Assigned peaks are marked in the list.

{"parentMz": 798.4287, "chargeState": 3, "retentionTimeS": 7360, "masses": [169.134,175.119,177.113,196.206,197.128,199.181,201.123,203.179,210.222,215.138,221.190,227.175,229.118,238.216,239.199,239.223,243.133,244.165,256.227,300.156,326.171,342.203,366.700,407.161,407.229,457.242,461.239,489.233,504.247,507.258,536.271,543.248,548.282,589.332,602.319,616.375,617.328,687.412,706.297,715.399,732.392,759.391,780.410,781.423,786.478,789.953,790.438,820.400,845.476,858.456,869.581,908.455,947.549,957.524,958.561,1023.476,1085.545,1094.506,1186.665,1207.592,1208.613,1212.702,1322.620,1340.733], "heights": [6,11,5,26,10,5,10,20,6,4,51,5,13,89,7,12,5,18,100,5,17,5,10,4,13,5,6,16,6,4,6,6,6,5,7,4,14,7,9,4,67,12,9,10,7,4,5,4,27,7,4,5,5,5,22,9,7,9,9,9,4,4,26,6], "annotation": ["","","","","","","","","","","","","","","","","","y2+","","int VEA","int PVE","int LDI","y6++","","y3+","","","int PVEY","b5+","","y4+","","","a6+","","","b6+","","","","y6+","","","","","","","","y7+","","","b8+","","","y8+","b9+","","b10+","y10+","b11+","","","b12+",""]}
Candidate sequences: {"FGVEALYQDALDILLPVEYPK": 0.99}
Matched intensity: 36%
Cleavages seen: 13 of 20
From protein: Trigger factor (tig, A0ABM5LZT8)
Protein positions: 58-78
Order not fixed by the main ion series: F1-A5, Y7-Q8, P16-V17, P20-K21

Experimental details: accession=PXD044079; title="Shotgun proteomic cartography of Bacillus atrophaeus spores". Sample organism: Bacillus atrophaeus ATCC 9372. Sample details: strain: ATCC 9372; material: spores; extract: SDS-PAGE single band, trypsin digest. The sample was digested using trypsin. The measurements were made on Q Exactive HF.